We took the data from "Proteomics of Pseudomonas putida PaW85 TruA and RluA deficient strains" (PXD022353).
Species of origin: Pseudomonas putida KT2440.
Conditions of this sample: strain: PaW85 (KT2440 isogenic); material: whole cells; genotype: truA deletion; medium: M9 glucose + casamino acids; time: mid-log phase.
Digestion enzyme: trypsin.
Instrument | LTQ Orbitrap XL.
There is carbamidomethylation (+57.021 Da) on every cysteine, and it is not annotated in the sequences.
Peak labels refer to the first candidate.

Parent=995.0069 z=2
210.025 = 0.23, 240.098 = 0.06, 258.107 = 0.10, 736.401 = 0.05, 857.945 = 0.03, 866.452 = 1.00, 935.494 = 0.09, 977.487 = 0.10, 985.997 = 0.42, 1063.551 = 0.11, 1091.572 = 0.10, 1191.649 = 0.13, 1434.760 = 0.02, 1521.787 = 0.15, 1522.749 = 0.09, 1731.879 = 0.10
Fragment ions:
y6 736.401
y8 +QA 935.494
y9 +Q 1063.551
y10 +K 1191.649
y13 +SNE 1521.787
y15 +PL 1731.879
y15 2+ 866.452
b2 +EQ 258.107
y15-NH3 2+ 857.945
b2-H2O 240.098
precursor-H2O 2+ 985.997
Likeliest peptide: EQPLSNEKQQAFETLAR - good, 90%
Molecular formula: C85H137N25O30
Theoretical neutral mass: 1987.9963 Da
Precursor error: +1.5 ppm
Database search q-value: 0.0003
Protein's organism: Pseudomonas putida
Neutral mass: 1987.999 Da